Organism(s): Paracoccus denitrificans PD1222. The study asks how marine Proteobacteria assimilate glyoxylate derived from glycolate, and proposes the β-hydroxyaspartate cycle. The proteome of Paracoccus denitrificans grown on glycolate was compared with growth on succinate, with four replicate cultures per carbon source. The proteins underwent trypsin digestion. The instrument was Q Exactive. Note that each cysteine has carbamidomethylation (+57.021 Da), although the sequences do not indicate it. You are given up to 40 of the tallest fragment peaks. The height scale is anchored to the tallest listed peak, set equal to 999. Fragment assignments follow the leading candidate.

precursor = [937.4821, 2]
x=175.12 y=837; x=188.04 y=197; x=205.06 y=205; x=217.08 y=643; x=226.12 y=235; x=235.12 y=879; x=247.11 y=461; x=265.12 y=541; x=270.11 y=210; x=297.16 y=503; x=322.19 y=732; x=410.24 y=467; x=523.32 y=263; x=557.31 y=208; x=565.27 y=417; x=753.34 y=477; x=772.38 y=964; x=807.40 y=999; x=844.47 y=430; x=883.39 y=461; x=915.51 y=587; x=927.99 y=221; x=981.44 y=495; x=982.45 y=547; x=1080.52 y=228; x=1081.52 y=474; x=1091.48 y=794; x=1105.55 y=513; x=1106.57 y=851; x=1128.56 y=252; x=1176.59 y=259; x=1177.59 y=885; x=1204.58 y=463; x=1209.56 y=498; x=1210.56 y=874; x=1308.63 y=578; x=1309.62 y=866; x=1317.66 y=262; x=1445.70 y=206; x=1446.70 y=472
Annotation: 807.40 -> y16²⁺, 175.12 -> y1, 1091.48 -> y10, 322.19 -> y2, 297.16 -> internal PAGA, 410.24 -> internal PAGAI, 1204.58 -> y11, 523.32 -> internal PAGAII, 1317.66 -> y12, 226.12 -> internal PAG, 557.31 -> b6, 1445.70 -> y14
Top hit: IFPAGAIISQTSGHGDFR (0.90)
Mods: none
Elemental formula: C84H128N24O25
Monoisotopic mass: 1872.9482 Da
Intensity explained: 29%
Backbone bonds with an ion: 7 of 17
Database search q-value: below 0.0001
Observed mass: 1872.950 Da
Likely co-fragmented peptide: GM[Oxidation]ETEVEVVEGMQFDR (2+), giving 205.06 -> b2, 565.27 -> y4, 753.34 -> y6, 981.44 -> y8, 1080.52 -> y9, 1209.56 -> y10, 1308.63 -> y11